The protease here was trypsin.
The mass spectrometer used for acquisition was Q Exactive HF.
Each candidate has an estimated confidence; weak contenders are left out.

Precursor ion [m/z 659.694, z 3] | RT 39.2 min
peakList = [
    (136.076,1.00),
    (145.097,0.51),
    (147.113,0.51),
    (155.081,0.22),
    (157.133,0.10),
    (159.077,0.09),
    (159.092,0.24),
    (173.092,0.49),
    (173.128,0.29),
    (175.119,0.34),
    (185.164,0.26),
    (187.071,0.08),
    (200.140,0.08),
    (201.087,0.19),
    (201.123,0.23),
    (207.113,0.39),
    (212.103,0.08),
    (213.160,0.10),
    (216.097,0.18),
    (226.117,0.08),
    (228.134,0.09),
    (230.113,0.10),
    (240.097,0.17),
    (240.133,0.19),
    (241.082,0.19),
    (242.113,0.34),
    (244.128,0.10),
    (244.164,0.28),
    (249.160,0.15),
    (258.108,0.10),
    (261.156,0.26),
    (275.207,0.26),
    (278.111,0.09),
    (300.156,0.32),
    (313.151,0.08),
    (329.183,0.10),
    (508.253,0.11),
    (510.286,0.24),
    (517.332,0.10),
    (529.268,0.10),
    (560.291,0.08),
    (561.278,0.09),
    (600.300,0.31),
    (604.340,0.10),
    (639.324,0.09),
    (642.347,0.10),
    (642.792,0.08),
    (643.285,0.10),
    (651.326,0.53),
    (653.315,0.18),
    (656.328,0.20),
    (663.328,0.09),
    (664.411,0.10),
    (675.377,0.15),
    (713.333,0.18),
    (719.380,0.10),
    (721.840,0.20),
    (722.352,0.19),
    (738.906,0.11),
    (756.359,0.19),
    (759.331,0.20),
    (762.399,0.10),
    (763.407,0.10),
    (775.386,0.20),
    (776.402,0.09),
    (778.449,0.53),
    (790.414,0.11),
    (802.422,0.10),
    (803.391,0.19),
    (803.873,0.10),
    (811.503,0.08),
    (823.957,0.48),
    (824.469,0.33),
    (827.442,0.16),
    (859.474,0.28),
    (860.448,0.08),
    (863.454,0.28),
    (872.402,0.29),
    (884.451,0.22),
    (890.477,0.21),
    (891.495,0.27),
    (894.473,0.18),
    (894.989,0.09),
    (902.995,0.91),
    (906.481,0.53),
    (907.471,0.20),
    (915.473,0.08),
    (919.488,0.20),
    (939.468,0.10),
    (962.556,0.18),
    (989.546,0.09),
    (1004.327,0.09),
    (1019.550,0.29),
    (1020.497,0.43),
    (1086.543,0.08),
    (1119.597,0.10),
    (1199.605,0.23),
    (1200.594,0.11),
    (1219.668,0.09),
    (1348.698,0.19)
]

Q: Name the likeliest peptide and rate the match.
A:
- ATSAGLKEQEAINFLEKK: 99%

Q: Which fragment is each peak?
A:
903.00  y16 2+
778.45  y6
147.11  y1
145.10  a2
173.09  b2
823.96  y14 2+
242.11  b3-H2O
859.47  y15 2+
275.21  y2
1199.61  b12
155.08  b2-H2O
907.47  b17-NH3 2+
722.35  b14-NH3 2+
1348.70  y11
216.10  internal-SAG
894.47  y16-NH3 2+
962.56  y8
508.25  b10 2+
738.91  y12 2+
517.33  y4
329.18  internal-SAGL
664.41  y5
1219.67  y10
1086.54  b11
313.15  b4-H2O